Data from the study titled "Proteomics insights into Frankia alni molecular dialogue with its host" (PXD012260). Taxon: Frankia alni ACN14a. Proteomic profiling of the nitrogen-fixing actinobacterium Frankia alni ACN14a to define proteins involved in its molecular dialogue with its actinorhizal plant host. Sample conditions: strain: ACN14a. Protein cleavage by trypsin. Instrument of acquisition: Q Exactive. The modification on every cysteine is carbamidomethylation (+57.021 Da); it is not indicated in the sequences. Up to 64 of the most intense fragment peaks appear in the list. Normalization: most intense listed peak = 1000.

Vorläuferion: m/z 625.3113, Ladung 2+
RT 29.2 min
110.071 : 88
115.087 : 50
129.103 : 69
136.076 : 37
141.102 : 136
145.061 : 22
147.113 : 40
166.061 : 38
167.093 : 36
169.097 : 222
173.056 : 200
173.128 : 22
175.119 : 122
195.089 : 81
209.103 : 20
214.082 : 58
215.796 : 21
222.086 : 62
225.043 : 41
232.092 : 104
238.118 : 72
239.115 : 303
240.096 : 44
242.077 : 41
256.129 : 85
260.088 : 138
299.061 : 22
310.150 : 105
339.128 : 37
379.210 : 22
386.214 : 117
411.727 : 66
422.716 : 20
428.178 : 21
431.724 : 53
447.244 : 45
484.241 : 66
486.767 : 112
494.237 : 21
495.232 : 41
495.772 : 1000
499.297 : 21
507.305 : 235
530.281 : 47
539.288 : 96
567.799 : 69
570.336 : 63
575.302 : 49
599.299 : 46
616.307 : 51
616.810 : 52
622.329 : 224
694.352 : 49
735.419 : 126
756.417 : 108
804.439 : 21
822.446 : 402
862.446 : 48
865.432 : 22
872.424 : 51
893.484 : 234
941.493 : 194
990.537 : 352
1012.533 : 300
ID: DGSPASLDGFRK
Chance of being right: 0.99
Alternatives: -
Modifications: none
Molecular formula: C53H84N16O19
Theoretical neutral mass: 1248.6099 Da
Intensity explained: 65%
Backbone bonds with an ion: 9 of 11
Protein: 3-hydroxyacyl-CoA dehydrogenase type II (Short-chain type dehydrogenase/reductase) (FRAAL3518, Q0RJZ9)
Position in protein: 99-110
Protein's organism: Frankia alni
Fragment matches:
mz,ion
147.11,y1
507.31,y4
622.33,y5
735.42,y6
822.45,y7
411.73,y7++
893.48,y8
447.24,y8++
990.54,y9
495.77,y9++
539.29,y10++
567.80,y11++
173.06,b2
260.09,b3
428.18,b5
129.10,y1-H2O
804.44,y7-H2O
486.77,y9-H2O++
530.28,y10-H2O++
242.08,b3-H2O
339.13,b4-H2O
145.06,a2
232.09,a3
616.31,precursor-H2O++
141.10,PA-CO internal
169.10,PA internal
238.12,SPA-H2O internal
256.13,SPA internal
484.24,PASLD internal
616.81,precursor-H2O++ isotope